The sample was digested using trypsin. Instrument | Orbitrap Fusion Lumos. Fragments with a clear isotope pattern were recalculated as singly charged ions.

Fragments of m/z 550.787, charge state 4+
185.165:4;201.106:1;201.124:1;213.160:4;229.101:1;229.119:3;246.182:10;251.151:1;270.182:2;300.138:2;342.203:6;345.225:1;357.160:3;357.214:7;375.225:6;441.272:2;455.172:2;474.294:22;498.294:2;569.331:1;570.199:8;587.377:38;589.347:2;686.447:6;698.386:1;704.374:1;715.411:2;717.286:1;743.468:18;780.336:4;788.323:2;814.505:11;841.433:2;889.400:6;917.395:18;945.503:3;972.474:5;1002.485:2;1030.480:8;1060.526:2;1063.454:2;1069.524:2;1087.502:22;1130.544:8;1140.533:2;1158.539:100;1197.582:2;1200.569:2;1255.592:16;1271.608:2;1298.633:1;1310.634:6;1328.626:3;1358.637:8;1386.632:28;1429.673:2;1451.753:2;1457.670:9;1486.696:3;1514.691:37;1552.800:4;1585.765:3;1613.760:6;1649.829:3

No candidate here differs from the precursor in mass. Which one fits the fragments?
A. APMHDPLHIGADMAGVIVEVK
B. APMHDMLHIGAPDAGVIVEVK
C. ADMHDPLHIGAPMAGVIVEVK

C fits best. The b and y ions that match come to 14 for A, 13 for B and 19 for C.

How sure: 0.99
Explained peaks: {"VI-CO internal": 185.165, "PM-CO internal": 201.106, "VE-CO internal": 201.124, "VI internal": 213.160, "PM internal": 229.101, "VE internal": 229.119, "y(2)": 246.182, "LH internal": 251.151, "GVI internal": 270.182, "APM internal": 300.138, "IVE internal": 342.203, "GAPM internal": 357.160, "y(3)-H2O": 357.214, "y(3)": 375.225, "VIVE internal": 441.272, "b(4)": 455.172, "y(4)": 474.294, "b(5)": 570.199, "y(5)": 587.377, "PLHIGA internal": 589.347, "y(6)": 686.447, "y(7)": 743.468, "b(7)": 780.336, "y(8)": 814.505, "a(8)": 889.400, "b(8)": 917.395, "a(9)": 1002.485, "b(9)": 1030.480, "b(10)": 1087.502, "a(11)": 1130.544, "b(11)-H2O": 1140.533, "b(11)": 1158.539, "b(12)": 1255.592, "a(13)": 1358.637, "b(13)": 1386.632, "a(14)": 1429.673, "b(14)": 1457.670, "a(15)": 1486.696, "b(15)": 1514.691, "a(16)": 1585.765, "b(16)": 1613.760}